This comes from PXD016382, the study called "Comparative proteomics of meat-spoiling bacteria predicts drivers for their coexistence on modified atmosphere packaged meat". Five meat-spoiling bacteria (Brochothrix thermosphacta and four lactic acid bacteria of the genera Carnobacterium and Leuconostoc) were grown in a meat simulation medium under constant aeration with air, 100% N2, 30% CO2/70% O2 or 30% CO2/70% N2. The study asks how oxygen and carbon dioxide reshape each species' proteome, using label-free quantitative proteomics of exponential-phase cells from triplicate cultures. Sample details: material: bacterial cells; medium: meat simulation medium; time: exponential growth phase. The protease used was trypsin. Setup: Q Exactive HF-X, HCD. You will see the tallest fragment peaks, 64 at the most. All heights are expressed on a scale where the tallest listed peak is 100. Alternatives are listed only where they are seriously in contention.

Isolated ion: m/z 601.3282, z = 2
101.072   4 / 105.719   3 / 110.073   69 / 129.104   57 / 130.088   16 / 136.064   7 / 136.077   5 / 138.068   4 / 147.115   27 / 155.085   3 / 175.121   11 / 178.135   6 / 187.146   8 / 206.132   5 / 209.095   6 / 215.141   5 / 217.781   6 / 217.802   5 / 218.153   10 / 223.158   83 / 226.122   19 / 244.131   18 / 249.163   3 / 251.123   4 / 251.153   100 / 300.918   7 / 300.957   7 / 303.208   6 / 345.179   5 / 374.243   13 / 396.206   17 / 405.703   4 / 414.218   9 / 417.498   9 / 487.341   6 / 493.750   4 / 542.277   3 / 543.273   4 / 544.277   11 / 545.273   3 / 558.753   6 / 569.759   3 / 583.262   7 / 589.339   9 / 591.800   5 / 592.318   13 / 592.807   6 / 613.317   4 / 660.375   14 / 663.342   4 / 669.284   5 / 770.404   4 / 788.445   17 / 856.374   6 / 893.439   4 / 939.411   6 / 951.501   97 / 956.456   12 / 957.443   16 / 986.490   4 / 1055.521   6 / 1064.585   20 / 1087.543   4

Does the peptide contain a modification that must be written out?
No, none to report.

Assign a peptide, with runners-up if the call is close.
HLYQASQAGVK (prob. 99%)

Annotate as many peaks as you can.
101.072 immonium Q | 110.073 immonium H | 129.104 y1-H2O | 130.088 y1-NH3 | 136.077 immonium Y | 147.115 y1 | 223.158 a2 | 251.153 b2 | 303.208 y3 | 374.243 y4 | 396.206 b3-H2O | 405.703 b7-H2O++ | 414.218 b3 | 542.277 b4 | 589.339 y6 | 592.318 prec-H2O++ | 592.807 prec-NH3++ | 613.317 b5 | 660.375 y7 | 788.445 y8 | 951.501 y9 | 956.456 b9 | 1064.585 y10

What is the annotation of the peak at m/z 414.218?
At m/z 414.218: b3, corresponding to the first 3 residues (HLY), charge 1+.